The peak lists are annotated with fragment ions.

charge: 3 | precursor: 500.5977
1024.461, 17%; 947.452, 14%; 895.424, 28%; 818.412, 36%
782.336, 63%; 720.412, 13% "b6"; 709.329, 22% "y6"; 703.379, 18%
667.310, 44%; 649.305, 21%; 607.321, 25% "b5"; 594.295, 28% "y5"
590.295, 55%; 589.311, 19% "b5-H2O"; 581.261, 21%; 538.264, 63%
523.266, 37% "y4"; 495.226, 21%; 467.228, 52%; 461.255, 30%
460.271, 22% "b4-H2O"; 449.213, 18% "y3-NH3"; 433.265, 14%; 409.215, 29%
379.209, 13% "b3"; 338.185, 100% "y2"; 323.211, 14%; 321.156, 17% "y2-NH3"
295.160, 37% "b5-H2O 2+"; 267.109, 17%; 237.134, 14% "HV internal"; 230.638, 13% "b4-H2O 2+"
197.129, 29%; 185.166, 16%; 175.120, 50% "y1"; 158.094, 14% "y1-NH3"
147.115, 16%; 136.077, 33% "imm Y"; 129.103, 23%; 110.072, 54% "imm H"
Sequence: [Carbamidomethyl]-IAHVELADAGQYR
Probability correct: 60%
Alternatives: IAH[Carbamidomethyl]VELADAGQYR (confidence 15%)

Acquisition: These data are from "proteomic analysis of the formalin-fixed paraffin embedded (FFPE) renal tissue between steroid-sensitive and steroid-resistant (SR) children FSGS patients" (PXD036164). In terms of species, the sample is from Homo sapiens. Experimental condition: material: kidney biopsy, formalin-fixed paraffin-embedded; clinical group: focal segmental glomerulosclerosis (children). The enzyme used for digestion was trypsin. Spectra from Q Exactive HF, fragmentation method HCD.